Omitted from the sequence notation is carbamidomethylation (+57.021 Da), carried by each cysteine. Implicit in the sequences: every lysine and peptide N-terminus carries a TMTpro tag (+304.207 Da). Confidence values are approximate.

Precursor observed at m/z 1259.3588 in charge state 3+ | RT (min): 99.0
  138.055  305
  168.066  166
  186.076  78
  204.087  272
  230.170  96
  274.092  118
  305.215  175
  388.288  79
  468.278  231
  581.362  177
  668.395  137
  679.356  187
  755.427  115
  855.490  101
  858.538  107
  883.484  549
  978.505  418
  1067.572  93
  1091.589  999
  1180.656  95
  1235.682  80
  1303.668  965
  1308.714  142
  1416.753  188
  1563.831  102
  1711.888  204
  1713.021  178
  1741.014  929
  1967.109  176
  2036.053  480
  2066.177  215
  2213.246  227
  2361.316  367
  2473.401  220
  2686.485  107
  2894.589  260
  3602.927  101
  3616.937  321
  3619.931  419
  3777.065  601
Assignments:
- y5+, 679.356
- y8+, 978.505
- y9+, 1091.589
- y11+, 1303.668
- y12+, 1416.753
- y13+, 1563.831
- y17+, 2036.053
- b1+, 468.278
- b2+, 581.362
- b3+, 668.395
- b4+, 755.427
- b5+, 883.484
- b7+, 1067.572
- b8+, 1180.656
- b9+, 1308.714
- b10+, 1741.014
- b12+, 1967.109
- b13+, 2066.177
- b14+, 2213.246
- b16+, 2473.401
- a5+, 855.490
- a10+, 1713.021
- PSIQK internal, 858.538
- cleaved tag, 305.215
Assignment: YLSSQPSIQKPEVFFLPDLPTTPYFPR
Match confidence: secure, 99%
Mods: only the fixed ones; Mass error: +0.6 ppm; Backbone bonds with an ion: 17 of 26; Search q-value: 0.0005; Protein: Aspartate beta-hydroxylase domain-containing protein 2 (Asphd2, Q5HZW3); Residues: 129-155; Protein's organism: Rattus norvegicus; Measured neutral mass: 3775.055 Da; Order not shown by the fragments: P6-S7, P11-E12, P17-D18, P20-T22, P23-R27

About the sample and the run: The sample originates from Rattus norvegicus. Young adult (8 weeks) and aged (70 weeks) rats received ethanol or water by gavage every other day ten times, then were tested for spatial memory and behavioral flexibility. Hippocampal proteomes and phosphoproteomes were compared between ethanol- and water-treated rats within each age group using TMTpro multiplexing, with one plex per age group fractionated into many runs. Digestion enzyme: trypsin. Spectra were acquired on Q Exactive HF.